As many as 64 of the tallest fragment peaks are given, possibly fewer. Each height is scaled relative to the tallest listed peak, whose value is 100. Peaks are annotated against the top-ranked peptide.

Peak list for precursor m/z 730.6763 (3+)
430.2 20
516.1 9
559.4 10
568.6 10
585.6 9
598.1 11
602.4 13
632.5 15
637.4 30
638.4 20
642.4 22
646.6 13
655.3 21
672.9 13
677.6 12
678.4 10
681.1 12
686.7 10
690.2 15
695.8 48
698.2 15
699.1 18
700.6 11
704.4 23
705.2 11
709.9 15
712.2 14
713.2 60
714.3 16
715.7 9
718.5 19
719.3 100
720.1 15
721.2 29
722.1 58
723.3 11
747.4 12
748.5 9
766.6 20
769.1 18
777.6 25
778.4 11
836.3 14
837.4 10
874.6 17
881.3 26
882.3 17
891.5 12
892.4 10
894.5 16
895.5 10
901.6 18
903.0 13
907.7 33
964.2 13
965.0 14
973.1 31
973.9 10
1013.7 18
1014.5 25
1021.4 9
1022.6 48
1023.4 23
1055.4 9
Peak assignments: {"b10^2": 568.6, "y9^2": 585.6, "y5": 637.4, "y10^2": 642.4, "b11^2": 655.3, "b12^2": 713.2, "y6": 766.6, "b13^2": 777.6, "y7": 881.3, "y7+i": 882.3, "b15^2": 891.5, "b8": 907.7, "b16^2": 973.1, "b17^2": 1022.6, "y8": 1055.4}
Best hit: QAHLC[Carbamidomethyl]ILANNC[Propionamide]DEPMYVK
Posterior probability: 0.90
Runners-up: none
PTMs: carbamidomethylation on C5 and propionamide on C11
Theoretical neutral mass: 2189.0068 Da
Precursor mass error: +0.1 ppm
Matched intensity: 30%
Bond coverage: 9 of 17
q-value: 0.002
Measured neutral mass: 2189.007 Da
Stretches of unproven order: Q1-A8, P14-M15

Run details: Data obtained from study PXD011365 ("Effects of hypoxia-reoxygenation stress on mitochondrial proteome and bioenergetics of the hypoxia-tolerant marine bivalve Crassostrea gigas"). The biological material was derived from Magallana gigas. Digestion of the proteins employed trypsin. Fragmented by CID. Fragment tolerance: 0.5 m/z.